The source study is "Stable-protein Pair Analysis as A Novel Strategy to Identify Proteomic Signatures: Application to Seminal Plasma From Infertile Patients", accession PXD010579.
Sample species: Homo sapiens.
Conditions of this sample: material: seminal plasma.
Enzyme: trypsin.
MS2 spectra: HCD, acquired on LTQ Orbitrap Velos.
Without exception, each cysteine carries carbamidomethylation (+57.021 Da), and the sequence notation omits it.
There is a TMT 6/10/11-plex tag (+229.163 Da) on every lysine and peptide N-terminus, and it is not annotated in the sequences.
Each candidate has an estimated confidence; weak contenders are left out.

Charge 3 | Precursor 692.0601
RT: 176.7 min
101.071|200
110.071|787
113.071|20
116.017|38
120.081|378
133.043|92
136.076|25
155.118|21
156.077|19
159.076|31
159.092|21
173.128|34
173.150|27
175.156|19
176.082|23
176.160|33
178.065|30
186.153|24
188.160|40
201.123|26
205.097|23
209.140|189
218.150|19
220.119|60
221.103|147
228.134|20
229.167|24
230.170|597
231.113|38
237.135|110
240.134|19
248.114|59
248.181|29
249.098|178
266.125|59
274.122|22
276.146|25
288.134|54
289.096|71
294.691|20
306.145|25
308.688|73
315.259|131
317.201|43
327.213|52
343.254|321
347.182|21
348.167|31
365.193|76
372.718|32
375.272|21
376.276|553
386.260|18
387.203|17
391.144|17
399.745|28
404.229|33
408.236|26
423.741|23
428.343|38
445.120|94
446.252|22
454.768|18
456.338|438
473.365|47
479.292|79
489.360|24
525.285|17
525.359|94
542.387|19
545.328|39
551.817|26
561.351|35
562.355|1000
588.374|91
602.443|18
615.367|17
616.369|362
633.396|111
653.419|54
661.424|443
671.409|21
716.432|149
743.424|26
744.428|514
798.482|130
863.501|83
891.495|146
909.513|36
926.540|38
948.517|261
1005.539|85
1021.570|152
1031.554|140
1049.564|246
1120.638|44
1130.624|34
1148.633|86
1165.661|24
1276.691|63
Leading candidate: LLCQFGTVQHVWK, near certain, 99%
Chemical formula: C91[13C]8H154N22[15N]2O22S
Intensity explained: 80%
Bond coverage: 12 of 12
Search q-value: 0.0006
Protein match: CD177 antigen (CD177, Q8N6Q3)
Protein positions: 22-34
Labelled peaks: 376.28 y1 +K | 562.36 y2 +W | 661.42 y3 +V | 798.48 y4 +H | 399.75 y4²⁺ | 926.54 y5 +Q | 343.25 b1 +L | 456.34 b2 +L | 616.37 b3 +C | 744.43 b4 +Q | 891.50 b5 +F | 948.52 b6 +G | 1049.56 b7 +T | 1148.63 b8 +V | 1276.69 b9 +Q | 545.33 y2-NH3 | 909.51 y5-NH3 | 1165.66 y8-H2O | 1031.55 b7-H2O | 1130.62 b8-H2O | 315.26 a1 | 428.34 a2 | 588.37 a3 | 716.43 a4 | 863.50 a5 | 1021.57 a7 | 1120.64 a8 | 159.08 internal GT | 173.13 internal TV-CO | 201.12 internal TV | 205.10 internal FG | 209.14 internal HV-CO | 228.13 internal VQ | 237.14 internal HV | 266.13 internal QH | 274.12 internal LC | 288.13 internal FGT-H2O | 289.10 internal CQ | 306.15 internal FGT | 365.19 internal VQH | 101.07 immonium Q | 110.07 immonium H | 120.08 immonium F | 133.04 immonium C(cam) | 159.09 immonium W | 230.17 whole tag